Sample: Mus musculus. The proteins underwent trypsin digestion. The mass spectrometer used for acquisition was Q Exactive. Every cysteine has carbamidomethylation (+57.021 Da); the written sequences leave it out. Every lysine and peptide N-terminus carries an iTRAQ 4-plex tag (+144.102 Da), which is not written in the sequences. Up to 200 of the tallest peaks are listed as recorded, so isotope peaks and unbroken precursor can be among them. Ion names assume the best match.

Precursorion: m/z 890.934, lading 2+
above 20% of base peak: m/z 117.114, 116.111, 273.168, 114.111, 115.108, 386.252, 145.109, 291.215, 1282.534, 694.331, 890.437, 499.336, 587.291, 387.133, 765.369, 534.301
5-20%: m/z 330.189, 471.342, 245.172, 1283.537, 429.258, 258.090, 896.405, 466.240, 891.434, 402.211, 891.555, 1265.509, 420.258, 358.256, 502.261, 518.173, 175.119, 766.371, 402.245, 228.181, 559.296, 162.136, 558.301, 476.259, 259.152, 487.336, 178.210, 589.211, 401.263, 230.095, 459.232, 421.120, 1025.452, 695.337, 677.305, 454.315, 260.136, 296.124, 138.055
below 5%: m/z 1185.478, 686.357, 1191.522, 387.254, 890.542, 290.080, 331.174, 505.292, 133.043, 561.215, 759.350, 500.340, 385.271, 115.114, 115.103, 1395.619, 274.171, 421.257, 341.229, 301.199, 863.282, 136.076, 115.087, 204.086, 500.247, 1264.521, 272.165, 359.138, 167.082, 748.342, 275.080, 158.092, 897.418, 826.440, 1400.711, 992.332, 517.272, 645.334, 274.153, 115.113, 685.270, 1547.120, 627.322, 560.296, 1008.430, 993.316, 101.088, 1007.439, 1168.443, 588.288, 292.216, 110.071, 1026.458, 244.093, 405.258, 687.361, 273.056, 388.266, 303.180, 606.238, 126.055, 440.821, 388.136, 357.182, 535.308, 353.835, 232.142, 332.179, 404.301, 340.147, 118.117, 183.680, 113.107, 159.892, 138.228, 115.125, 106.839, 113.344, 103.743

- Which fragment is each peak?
  117.11: tag reporter; 116.11: tag reporter; 273.17: b1+; 114.11: tag reporter; 115.11: tag reporter; 386.25: b2+; 145.11: whole tag; 291.22: y1+; 1282.53: y9+; 694.33: y4+; 499.34: b3+; 387.13: PCE internal; 765.37: y5+; 534.30: y3+; 471.34: a3+; 245.17: a1+; 1283.54: y9+ M+1; 258.09: PC internal; 896.41: y6+; 1265.51: y9-NH3+; 420.26: y2+; 358.26: a2+; 518.17: PCEM internal; 766.37: y5+ M+1; 402.25: y2-H2O+; 589.21: PCEMA internal; 230.10: PC-CO internal; 421.12: CEM internal; 1025.45: y7+; 695.34: y4+ M+1; 677.31: y4-NH3+; 1185.48: y8+; 387.25: b2+ M+1; 290.08: CE internal; 133.04: imm C(cam); 500.34: b3+ M+1; 115.11: tag reporter; 115.10: tag reporter; 1395.62: y10+; 274.17: b1+ M+1; 421.26: y2+ M+1; 1264.52: y9-H2O+; 748.34: y5-NH3+; 275.08: CN internal; 517.27: y3-NH3+; 115.11: tag reporter; 1008.43: y7-NH3+; 1007.44: y7-H2O+; 292.22: y1+ M+1; 1026.46: y7+ M+1; 244.09: NE internal; 388.14: PCE internal M+1; 535.31: y3+ M+1; 118.12: tag reporter M+1

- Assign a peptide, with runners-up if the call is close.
  QLLPCEMACNEK
How sure: 99%

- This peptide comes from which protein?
  N-acetylneuraminate-9-phosphate synthase (Nans, Q99J77), residues 279 to 290.